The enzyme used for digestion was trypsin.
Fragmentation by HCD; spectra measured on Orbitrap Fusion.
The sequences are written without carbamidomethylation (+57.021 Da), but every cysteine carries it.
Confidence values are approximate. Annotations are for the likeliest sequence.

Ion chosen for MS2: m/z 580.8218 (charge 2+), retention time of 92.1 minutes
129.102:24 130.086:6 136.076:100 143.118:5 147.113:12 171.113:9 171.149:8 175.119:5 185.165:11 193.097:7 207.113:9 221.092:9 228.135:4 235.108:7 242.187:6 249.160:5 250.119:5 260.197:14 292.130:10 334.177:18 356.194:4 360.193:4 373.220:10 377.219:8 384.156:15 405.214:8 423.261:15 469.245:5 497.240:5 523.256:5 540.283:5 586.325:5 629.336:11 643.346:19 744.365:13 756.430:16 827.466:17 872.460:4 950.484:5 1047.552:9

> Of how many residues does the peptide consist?
It has 10 residues.

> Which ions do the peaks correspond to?
y(1)-H2O	129.102
y(1)-NH3	130.086
imm Y	136.076
a(2)	143.118
y(1)	147.113
b(2)	171.113
int. GY-CO	193.097
int. YA-CO	207.113
int. GY	221.092
int. YA	235.108
y(2)-H2O	242.187
y(2)	260.197
int. GYA	292.130
b(3)	334.177
a(4)	377.219
int. GYY	384.156
b(4)	405.214
y(3)	423.261
int. LGYY	497.240
y(4)	586.325
y(5)	643.346
y(6)	756.430
y(7)	827.466
y(9)	1047.552

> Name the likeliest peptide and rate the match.
LGYALGYYLK (confident, 99%)